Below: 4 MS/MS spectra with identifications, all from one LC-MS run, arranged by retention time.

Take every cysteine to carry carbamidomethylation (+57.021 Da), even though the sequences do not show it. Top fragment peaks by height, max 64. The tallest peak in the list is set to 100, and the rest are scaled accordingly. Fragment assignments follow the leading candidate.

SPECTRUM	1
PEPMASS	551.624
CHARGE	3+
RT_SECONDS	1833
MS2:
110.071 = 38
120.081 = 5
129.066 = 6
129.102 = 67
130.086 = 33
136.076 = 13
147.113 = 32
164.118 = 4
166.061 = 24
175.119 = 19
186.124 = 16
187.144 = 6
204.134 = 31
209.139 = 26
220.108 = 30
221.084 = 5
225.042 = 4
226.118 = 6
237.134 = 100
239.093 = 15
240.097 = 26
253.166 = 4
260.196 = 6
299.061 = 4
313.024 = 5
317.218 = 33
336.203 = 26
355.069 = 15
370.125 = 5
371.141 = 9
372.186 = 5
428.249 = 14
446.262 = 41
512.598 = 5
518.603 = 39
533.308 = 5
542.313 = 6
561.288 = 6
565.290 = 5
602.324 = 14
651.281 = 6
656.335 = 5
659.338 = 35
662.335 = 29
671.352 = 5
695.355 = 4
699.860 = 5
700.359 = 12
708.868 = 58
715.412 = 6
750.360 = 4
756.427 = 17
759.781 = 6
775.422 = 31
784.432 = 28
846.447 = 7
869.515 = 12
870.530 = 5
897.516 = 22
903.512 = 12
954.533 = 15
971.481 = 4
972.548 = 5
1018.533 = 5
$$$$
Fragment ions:
m/z 147.113: y1 +K
m/z 260.196: y2 +L
m/z 317.218: y3 +G
m/z 446.262: y4 +E
m/z 561.288: y5 +D
m/z 662.335: y6 +T
m/z 775.422: y7 +L
m/z 903.512: y8 +K
m/z 1018.533: y9 +D
m/z 659.338: y12²⁺ +GNQ
m/z 708.868: y13²⁺ +V
m/z 518.603: y14³⁺ +H
m/z 237.134: b2 +VH
m/z 336.203: b3 +V
m/z 750.360: b7
m/z 129.102: y1-H2O
m/z 130.086: y1-NH3
m/z 428.249: y4-H2O
m/z 565.290: y10-NH3²⁺
m/z 699.860: y13-H2O²⁺
m/z 700.359: y13-NH3²⁺
m/z 209.139: a2
m/z 372.186: int QDK
m/z 110.071: imm H
Proposed peptide: VHVGNQDKLTDEGLK (0.99)

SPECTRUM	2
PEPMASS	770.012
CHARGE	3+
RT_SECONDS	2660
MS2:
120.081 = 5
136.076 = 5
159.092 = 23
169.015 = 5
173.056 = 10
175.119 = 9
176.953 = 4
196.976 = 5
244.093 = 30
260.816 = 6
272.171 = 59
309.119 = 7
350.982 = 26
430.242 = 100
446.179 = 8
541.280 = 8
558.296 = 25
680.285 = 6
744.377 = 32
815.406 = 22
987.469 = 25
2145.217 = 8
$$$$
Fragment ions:
m/z 175.119: y1 +R
m/z 430.242: y4 +PTG
m/z 558.296: y5 +Q
m/z 744.377: y6 +W
m/z 815.406: y7 +A
m/z 987.469: y9 +GD
m/z 173.056: b2 +DG
m/z 244.093: b3 +A
m/z 541.280: y5-NH3
m/z 120.081: imm F
m/z 159.092: imm W
Proposed peptide: DGAVQNSFSEQSAGDAWQPTGR (0.90)

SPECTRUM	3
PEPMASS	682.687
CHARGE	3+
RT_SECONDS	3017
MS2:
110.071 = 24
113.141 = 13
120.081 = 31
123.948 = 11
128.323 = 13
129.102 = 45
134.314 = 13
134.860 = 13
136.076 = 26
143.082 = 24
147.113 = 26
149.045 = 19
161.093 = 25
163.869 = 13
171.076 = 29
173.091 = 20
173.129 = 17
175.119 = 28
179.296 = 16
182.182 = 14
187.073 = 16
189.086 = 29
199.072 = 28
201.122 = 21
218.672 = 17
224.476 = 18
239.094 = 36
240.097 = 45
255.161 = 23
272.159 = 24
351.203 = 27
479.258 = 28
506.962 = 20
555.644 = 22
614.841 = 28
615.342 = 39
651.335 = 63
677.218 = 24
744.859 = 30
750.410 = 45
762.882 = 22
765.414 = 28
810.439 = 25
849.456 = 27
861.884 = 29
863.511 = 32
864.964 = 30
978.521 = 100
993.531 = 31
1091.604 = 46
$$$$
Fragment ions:
m/z 147.113: y1 +K
m/z 351.203: y3 +GF
m/z 479.258: y4 +Q
m/z 651.335: y6 +TA
m/z 750.410: y7 +V
m/z 978.521: y9 +DI
m/z 1091.604: y10 +L
m/z 614.841: y11²⁺ +H
m/z 765.414: y14²⁺ +TVT
m/z 864.964: y16²⁺ +QA
m/z 189.086: b2 +TS
m/z 129.102: y1-H2O
m/z 171.076: b2-H2O
m/z 161.093: a2
m/z 173.091: int AT
m/z 173.129: int TV-CO
m/z 201.122: int TV
m/z 272.159: int ATV
m/z 110.071: imm H
m/z 120.081: imm F
m/z 615.342: y11²⁺ 13C
Proposed peptide: TSEQATVTHLDIVTAQGFK (0.99)

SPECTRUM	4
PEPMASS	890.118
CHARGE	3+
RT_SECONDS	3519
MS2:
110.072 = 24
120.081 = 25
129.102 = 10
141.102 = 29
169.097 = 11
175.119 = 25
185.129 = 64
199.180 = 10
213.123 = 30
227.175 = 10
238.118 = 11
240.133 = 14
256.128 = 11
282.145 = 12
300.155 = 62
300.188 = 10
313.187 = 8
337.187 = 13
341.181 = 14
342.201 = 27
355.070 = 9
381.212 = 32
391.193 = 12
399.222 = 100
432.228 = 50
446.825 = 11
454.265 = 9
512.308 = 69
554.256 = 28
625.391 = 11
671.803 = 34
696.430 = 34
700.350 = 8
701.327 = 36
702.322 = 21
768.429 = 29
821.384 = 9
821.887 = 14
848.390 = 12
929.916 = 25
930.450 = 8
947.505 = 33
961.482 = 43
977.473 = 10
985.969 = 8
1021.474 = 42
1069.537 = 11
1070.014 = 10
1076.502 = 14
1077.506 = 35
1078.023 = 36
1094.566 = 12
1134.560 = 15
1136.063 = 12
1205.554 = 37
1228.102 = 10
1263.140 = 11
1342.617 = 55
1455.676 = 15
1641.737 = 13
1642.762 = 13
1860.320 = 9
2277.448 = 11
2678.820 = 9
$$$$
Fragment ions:
m/z 175.119: y1 +R
m/z 391.193: y3 +SE
m/z 554.256: y4 +Y
m/z 701.327: y5 +F
m/z 848.390: y6 +F
m/z 961.482: y7 +L
m/z 1076.502: y8 +D
m/z 1205.554: y9 +E
m/z 1342.617: y10 +H
m/z 671.803: y10²⁺
m/z 1455.676: y11 +L
m/z 1641.737: y13 +GE
m/z 821.384: y13²⁺
m/z 985.969: y16²⁺ +LTD
m/z 1021.474: y17²⁺ +A
m/z 1078.023: y18²⁺ +I
m/z 1134.560: y19²⁺ +I
m/z 1263.140: y22²⁺ +ASV
m/z 282.145: int GEL-H2O
m/z 300.155: int GEL
m/z 110.072: imm H
m/z 120.081: imm F
m/z 821.887: y13²⁺ 13C
Proposed peptide: [Acetyl]-TASVIIALTDGELHEDLFFYSER (0.90)

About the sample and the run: This sample is of Homo sapiens origin. Digestion protease: trypsin. Spectra were acquired by HCD fragmentation.